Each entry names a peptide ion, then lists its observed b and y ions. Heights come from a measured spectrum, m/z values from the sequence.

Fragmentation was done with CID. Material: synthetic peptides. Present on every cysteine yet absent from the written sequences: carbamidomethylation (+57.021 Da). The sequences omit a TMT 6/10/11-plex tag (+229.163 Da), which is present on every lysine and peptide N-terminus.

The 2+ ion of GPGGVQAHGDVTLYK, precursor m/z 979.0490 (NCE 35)
287.192	3	b1+
376.276	45	y1+
384.244	1	b2+
441.266	5	b3+
467.259	2	b8++
495.770	3	b9++
498.287	16	b4+
539.339	47	y2+
553.283	6	b10++
581.327	2	y8++
597.356	24	b5+
602.817	6	b11++
616.845	2	y9++
652.423	30	y3+
653.341	8	b12++
680.875	5	y10++
709.883	10	b13++
725.414	63	b6+
730.409	6	y11++
753.471	37	y4+
758.920	5	y12++
787.430	2	y13++
791.415	9	b14++
796.451	39	b7+
835.957	49	y14++
852.539	100	y5+
933.510	52	b8+
967.566	9	y6+
990.532	6	b9+
1024.588	66	y7+
1105.559	96	b10+
1161.646	60	y8+
1204.627	21	b11+
1232.684	36	y9+
1305.675	8	b12+
1360.742	14	y10+
1418.759	21	b13+
1459.811	5	y11+
1516.832	5	y12+
1573.854	2	y13+
1581.822	20	b14+
1670.906	7	y14+

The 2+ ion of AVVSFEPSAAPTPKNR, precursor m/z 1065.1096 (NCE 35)
301.207	2	b1+
400.276	17	b2+
499.344	21	b3+
586.376	16	b4+
634.370	6	y10++
698.891	1	y11++
733.445	16	b5+
743.473	15	y4+
772.425	1	y12++
815.941	2	y13++
844.520	4	y5+
862.487	79	b6+
865.475	4	y14++
915.010	4	y15++
921.032	2	b14++
941.573	37	y6+
959.540	4	b7+
978.054	7	b15++
1012.610	15	y7+
1046.572	13	b8+
1083.647	4	y8+
1117.609	11	b9+
1170.679	4	y9+
1188.646	21	b10+
1267.732	100	y10+
1386.747	7	b12+
1396.775	19	y11+
1543.843	11	y12+
1630.875	27	y13+
1729.943	13	y14+
1829.012	6	y15+
1955.100	4	b15+

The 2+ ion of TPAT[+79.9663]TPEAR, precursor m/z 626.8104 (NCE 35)
246.156	44	y2+
287.153	5	y5++
331.218	33	b1+
375.199	2	y3+
377.660	1	y6++
428.271	2	b2+
461.705	1	y8++
472.251	31	y4+
499.308	4	b3+
573.299	100	y5+
680.322	3	b4+
781.369	3	b5+
825.350	16	y7+
922.403	17	y8+
1007.465	15	b7+
1078.502	2	b8+

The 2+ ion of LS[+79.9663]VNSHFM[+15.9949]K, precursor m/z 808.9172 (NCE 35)
343.254	51	b1+
376.276	70	y1+
404.223	2	y4++
447.739	1	y5++
474.231	5	b6++
504.760	5	y6++
510.253	24	b2+
523.311	39	y2+
547.765	3	b7++
554.295	2	y7++
609.321	12	b3+
621.283	18	b8++
637.794	5	y8++
670.380	65	y3+
723.364	45	b4+
810.396	1	b5+
894.471	41	y5+
947.455	12	b6+
1008.513	92	y6+
1094.523	24	b7+
1107.582	100	y7+
1241.559	27	b8+
1274.580	13	y8+

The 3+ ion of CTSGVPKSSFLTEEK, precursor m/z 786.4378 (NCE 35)
317.684	1	y3++
376.276	33	y1+
390.201	12	b1+
491.249	5	b2+
505.318	25	y2+
578.281	7	b3+
585.316	1	y8++
594.844	17	b7++
634.361	12	y3+
635.302	23	b4+
638.360	11	b8++
681.876	25	b9++
734.370	65	b5+
735.409	53	y4+
755.410	72	b10++
763.945	11	y9++
812.472	100	y10++
831.423	4	b6+
848.493	22	y5+
862.476	27	b12++
890.516	16	y12++
926.998	25	b13++
934.032	11	y13++
984.556	42	y14++
991.519	33	b14++
995.561	11	y6+
1082.593	14	y7+
1169.625	11	y8+
1188.681	2	b7+
1622.898	1	b11+
1623.936	6	y10+